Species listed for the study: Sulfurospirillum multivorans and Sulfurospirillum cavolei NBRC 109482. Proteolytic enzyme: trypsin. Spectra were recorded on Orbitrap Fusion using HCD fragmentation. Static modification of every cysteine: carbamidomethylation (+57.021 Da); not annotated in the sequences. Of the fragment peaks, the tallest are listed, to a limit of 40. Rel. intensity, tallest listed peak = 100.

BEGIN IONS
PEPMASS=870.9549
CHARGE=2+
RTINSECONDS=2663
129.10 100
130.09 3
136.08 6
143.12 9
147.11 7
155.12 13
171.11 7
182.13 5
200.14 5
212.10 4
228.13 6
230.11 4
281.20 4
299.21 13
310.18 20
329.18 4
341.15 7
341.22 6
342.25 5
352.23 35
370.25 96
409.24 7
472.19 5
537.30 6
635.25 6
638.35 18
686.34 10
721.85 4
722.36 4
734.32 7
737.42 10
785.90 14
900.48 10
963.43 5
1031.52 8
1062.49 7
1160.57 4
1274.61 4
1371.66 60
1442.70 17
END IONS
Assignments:
y_1-H2O: 129.10
y_1-NH3: 130.09
imm Y: 136.08
a_2: 143.12
y_1: 147.11
b_2: 171.11
int KA: 200.14
int PN: 212.10
int QV: 228.13
int TQ: 230.11
b_3-H2O: 281.20
b_3: 299.21
y_2: 310.18
int VTQ: 329.18
int PNE: 341.15
a_4: 342.25
b_4-H2O: 352.23
b_4: 370.25
y_3: 409.24
int PNEM: 472.19
y_4: 537.30
int PNEMY: 635.25
y_5: 638.35
y_11 2+: 686.34
y_12 2+: 721.85
y_12 2+ M+1: 722.36
int PNEMYV: 734.32
y_6: 737.42
y_13 2+: 785.90
y_7: 900.48
y_8: 1031.52
y_9: 1160.57
y_10: 1274.61
y_11: 1371.66
y_12: 1442.70
Proposed peptide: GLKAPNEMYVTQVYK - near certain, 99%
Calculated mass: 1739.8916 Da
Mass error: +2.1 ppm
Explained intensity: 94%
Cleavages seen: 13 of 14
Organism: Sulfurospirillum multivorans
Precursor neutral mass: 1739.895 Da